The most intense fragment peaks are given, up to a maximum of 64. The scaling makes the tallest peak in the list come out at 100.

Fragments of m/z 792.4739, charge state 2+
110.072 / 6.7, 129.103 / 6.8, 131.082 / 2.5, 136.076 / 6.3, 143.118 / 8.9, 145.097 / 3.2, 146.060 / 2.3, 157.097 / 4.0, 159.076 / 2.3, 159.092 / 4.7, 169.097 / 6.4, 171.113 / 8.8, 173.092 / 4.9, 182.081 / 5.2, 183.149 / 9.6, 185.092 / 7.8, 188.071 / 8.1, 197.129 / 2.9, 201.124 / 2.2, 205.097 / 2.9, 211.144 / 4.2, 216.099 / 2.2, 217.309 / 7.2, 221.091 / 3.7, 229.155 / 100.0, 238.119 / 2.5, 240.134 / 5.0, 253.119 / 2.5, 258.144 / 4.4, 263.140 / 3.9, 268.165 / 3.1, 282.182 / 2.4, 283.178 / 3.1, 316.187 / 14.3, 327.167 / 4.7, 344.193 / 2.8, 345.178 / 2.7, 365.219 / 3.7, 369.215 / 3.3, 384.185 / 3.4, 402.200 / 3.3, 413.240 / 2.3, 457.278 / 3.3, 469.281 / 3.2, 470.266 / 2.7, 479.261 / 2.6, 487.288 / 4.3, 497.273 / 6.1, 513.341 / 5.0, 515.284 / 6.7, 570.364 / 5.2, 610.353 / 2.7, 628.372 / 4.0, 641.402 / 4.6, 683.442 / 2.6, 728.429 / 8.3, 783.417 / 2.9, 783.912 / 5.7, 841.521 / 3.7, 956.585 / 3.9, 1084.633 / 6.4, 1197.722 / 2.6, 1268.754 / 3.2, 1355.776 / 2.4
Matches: {"GLSSGLLSQKLIASPL": 0.50, "GLSSGLISQKLIASPL": 0.50}
I/L variants: identical fragment masses.
Annotation, taking the likeliest candidate:
131.082 → internal-AS-CO
143.118 → a2
157.097 → internal-SP-CO
159.076 → internal-AS
171.113 → b2
185.092 → internal-SP
201.124 → internal-LS
211.144 → y2-H2O
216.099 → internal-SQ
229.155 → y2
240.134 → b3-H2O
258.144 → b3
316.187 → y3
327.167 → b4-H2O
344.193 → internal-SQK
345.178 → b4
369.215 → y4-H2O
384.185 → b5-H2O
402.200 → b5
457.278 → internal-LSQK
487.288 → a6
497.273 → b6-H2O
515.284 → b6
610.353 → b7-H2O
628.372 → b7
956.585 → y9
1084.633 → b11
1197.722 → b12
1268.754 → b13
1355.776 → b14

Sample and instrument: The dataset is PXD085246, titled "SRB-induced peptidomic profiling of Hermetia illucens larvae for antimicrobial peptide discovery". Sampled organism(s): Hermetia illucens. Experimental condition: material: whole larvae; time: fifth-instar larvae, 24 h after challenge; treatment: untreated control; extract: 8 M urea lysate, ultrafiltration filtrate (peptides). Measurement was carried out with no protease digestion. Acquired on Q Exactive HF-X with HCD.